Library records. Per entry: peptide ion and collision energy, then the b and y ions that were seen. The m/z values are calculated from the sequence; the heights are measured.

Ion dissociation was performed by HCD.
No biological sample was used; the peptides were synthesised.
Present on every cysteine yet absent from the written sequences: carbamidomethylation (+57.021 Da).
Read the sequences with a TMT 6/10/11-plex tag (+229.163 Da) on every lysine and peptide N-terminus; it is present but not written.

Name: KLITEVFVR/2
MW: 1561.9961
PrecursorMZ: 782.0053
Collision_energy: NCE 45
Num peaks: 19
175.119 729 y1
274.187 100 y2
421.256 90 y3
457.826 300 b4^2+
520.324 350 y4
522.347 999 b5^2+
571.881 190 b6^2+
587.428 400 b1
645.415 50 b7^2+
649.367 60 y5
700.512 190 b2
750.414 70 y6
813.596 140 b3
863.499 80 y7
914.644 130 b4
976.583 110 y8
1043.687 310 b5
1142.755 80 b6
1289.823 20 b7

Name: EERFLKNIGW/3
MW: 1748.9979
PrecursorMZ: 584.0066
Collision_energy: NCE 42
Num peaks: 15
205.097 792 y1
262.119 689 y2
322.682 517 b3^2+
359.213 999 b1
396.216 138 b4^2+
452.758 138 b5^2+
488.255 620 b2
553.832 241 y7^2+
631.882 241 y8^2+
688.409 276 b7^2+
696.404 689 y9^2+
846.503 310 y5
904.509 758 b5
959.588 207 y6
1106.656 241 y7

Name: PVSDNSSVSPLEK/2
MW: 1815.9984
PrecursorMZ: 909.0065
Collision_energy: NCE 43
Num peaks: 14
327.223 190 b1
376.276 969 y1
426.291 689 b2
505.318 420 y2
513.323 310 b3
618.402 60 y3
628.350 999 b4
715.455 430 y4
742.393 390 b5
802.487 210 y5
829.425 360 b6
916.457 360 b7
1015.526 60 b8
1102.558 60 b9

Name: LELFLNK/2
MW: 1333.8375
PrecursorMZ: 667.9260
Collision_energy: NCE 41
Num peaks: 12
343.254 410 b1
376.276 340 y1
472.297 999 b2
490.319 430 y2
585.381 599 b3
603.403 320 y3
732.449 569 b4
750.471 300 y4
845.533 220 b5
863.555 210 y5
959.576 110 b6
992.598 180 y6

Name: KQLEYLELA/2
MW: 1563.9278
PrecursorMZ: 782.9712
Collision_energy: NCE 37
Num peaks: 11
203.139 70 y2
479.310 999 b4^2+
560.842 579 b5^2+
587.428 40 b1
617.384 230 b6^2+
681.905 230 b7^2+
715.487 30 b2
738.447 20 b8^2+
828.571 20 b3
957.613 70 b4
1120.677 40 b5

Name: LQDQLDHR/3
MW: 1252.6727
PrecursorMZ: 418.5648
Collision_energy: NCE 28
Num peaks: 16
156.593 120 y2^2+
175.119 150 y1
214.106 70 y3^2+
270.648 70 y4^2+
312.178 999 y2
334.677 30 y5^2+
343.254 360 b1
392.191 20 y6^2+
427.205 440 y3
471.313 350 b2
540.289 290 y4
586.340 470 b3
668.347 30 y5
714.398 210 b4
783.374 30 y6
942.509 20 b6

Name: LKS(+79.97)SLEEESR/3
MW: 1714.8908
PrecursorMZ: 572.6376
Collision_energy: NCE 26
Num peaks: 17
175.119 370 y1
262.151 949 y2
343.254 90 b1
350.760 210 b2^2+
391.194 140 y3
434.259 60 b3^2+
477.775 30 b4^2+
520.236 130 y4
534.317 999 b5^2+
598.838 170 b6^2+
649.279 90 y5
663.360 180 b7^2+
687.329 30 y9^2+
727.881 559 b8^2+
762.363 90 y6
771.397 100 b9^2+
849.395 260 y7

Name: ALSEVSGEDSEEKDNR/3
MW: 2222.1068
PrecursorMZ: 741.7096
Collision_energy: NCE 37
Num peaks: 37
175.119 160 y1
289.162 999 y2
301.207 270 b1
381.227 60 y4^2+
404.189 30 y3
414.291 160 b2
445.748 70 y5^2+
501.323 100 b3
510.270 20 y6^2+
553.786 410 y7^2+
611.299 70 y8^2+
630.366 370 b4
704.331 30 y10^2+
729.434 160 b5
747.847 50 y11^2+
761.447 30 y4
797.381 60 y12^2+
816.466 90 b6
861.903 30 y13^2+
873.488 60 b7
890.489 20 y5
905.419 80 y14^2+
910.470 30 b13^2+
961.961 70 y15^2+
967.983 330 b14^2+
1002.531 90 b8
1019.532 20 y6
1025.005 100 b15^2+
1106.564 50 y7
1117.557 140 b9
1204.589 20 b10
1221.591 20 y8
1333.632 20 b11
1407.655 30 y10
1462.675 20 b12
1494.687 50 y11
1593.755 10 y12

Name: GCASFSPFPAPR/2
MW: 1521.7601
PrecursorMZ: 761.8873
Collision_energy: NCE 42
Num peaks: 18
175.119 552 y1
272.172 657 y2
287.192 421 b1
343.209 105 y3
440.262 657 y4
447.222 631 b2
518.259 526 b3
605.291 973 b4
684.383 394 y6
752.360 683 b5
771.415 184 y7
839.392 999 b6
918.483 131 y8
936.445 53 b7
1005.515 131 y9
1076.552 131 y10
1083.513 289 b8
1236.583 79 y11

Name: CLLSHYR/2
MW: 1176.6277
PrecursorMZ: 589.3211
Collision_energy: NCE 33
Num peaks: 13
175.119 999 y1
338.182 130 y2
390.201 290 b1
420.734 340 b5^2+
502.265 180 b6^2+
503.285 250 b2
562.273 140 y4
616.369 250 b3
675.357 120 y5
703.401 370 b4
788.441 210 y6
840.460 320 b5
1003.523 280 b6

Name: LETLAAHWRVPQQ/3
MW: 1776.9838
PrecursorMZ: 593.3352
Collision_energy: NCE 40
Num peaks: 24
147.076 250 y1
275.135 50 y2
343.254 220 b1
372.188 320 y3
471.256 40 y4
472.297 500 b2
475.751 110 y7^2+
483.285 140 b7^2+
573.345 999 b3
576.324 50 b8^2+
627.357 220 y5
654.375 380 b9^2+
686.429 759 b4
703.909 50 b10^2+
752.435 20 b11^2+
757.466 789 b5
813.437 589 y6
816.465 30 b12^2+
828.503 460 b6
950.495 150 y7
965.562 40 b7
1021.533 90 y8
1092.570 50 y9
1151.641 10 b8

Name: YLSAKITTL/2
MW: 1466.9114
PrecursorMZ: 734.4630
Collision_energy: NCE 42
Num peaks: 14
233.150 40 y2
393.234 999 b1
506.318 430 b2
511.326 509 b5^2+
567.868 160 b6^2+
593.350 410 b3
618.392 160 b7^2+
664.387 260 b4
668.916 40 b8^2+
804.539 100 y5
875.576 60 y6
962.608 150 y7
1021.645 10 b5
1075.692 80 y8

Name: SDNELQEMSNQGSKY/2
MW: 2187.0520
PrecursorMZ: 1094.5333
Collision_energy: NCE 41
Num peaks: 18
317.202 230 b1
432.229 999 b2
539.339 220 y2
546.272 400 b3
626.371 170 y3
675.315 969 b4
683.393 290 y4
788.399 380 b5
811.451 80 y5
916.457 280 b6
925.494 60 y6
1012.526 80 y7
1045.500 240 b7
1143.567 60 y8
1176.540 60 b8
1263.572 10 b9
1272.609 30 y9
1377.615 20 b10

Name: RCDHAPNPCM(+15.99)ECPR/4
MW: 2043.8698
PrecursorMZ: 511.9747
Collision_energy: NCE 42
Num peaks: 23
175.119 90 y1
266.801 30 b4^3+
272.172 210 y2
290.480 10 b5^3+
322.831 20 b6^3+
331.168 999 b3^2+
360.845 70 b7^3+
386.271 30 b1
393.196 40 b8^3+
399.698 639 b4^2+
432.202 230 y3
434.659 30 y6^2+
435.216 719 b5^2+
483.186 100 y7^2+
483.742 110 b6^2+
540.764 989 b7^2+
561.245 280 y4
661.329 270 b3
669.306 10 b9^2+
708.280 150 y5
798.388 70 b4
868.311 90 y6
965.364 20 y7